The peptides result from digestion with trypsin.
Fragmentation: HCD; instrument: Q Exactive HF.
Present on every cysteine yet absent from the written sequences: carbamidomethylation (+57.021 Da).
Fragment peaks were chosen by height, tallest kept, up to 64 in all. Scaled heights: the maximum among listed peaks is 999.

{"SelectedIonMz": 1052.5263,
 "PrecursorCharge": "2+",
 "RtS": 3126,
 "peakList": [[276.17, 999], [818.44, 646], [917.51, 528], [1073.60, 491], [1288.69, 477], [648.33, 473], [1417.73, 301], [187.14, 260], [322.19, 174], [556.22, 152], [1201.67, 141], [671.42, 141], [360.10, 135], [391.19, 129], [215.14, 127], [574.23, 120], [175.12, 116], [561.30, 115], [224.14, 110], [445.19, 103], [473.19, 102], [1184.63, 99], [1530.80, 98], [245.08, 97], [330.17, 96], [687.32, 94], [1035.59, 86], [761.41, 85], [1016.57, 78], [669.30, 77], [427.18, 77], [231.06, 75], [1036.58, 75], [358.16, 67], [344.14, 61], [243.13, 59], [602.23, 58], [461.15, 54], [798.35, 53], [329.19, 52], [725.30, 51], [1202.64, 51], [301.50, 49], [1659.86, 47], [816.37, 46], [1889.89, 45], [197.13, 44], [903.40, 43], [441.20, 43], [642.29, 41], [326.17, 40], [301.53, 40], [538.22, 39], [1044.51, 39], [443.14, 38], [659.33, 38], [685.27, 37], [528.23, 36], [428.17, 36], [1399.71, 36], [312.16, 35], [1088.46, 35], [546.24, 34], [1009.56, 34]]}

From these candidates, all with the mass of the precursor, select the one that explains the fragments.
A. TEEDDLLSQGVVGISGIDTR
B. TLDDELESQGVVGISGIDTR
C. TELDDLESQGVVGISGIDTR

Selected: B, TLDDELESQGVVGISGIDTR. Tally of matched b and y ions: 15 for A, 24 for B and 19 for C.

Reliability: near certain, 99%
Peaks accounted for: 175.12 is y1; 187.14 is a2; 197.13 is b2-18; 215.14 is b2; 231.06 is internal-DD; 243.13 is internal-EL; 245.08 is internal-DE; 276.17 is y2; 312.16 is b3-18; 330.17 is b3; 344.14 is internal-LDD; 358.16 is internal-DEL; 360.10 is internal-DDE; 391.19 is y3; 427.18 is b4-18; 445.19 is b4; 473.19 is internal-LDDE; 546.24 is a5; 556.22 is b5-18; 561.30 is y5; 574.23 is b5; 648.33 is y6; 659.33 is a6; 669.30 is b6-18; 687.32 is b6; 761.41 is y7; 798.35 is b7-18; 816.37 is b7; 818.44 is y8; 903.40 is b8; 917.51 is y9; 1016.57 is y10; 1073.60 is y11; 1088.46 is b10; 1184.63 is y12-17; 1201.67 is y12; 1288.69 is y13; 1399.71 is y14-18; 1417.73 is y14; 1530.80 is y15; 1659.86 is y16; 1889.89 is y18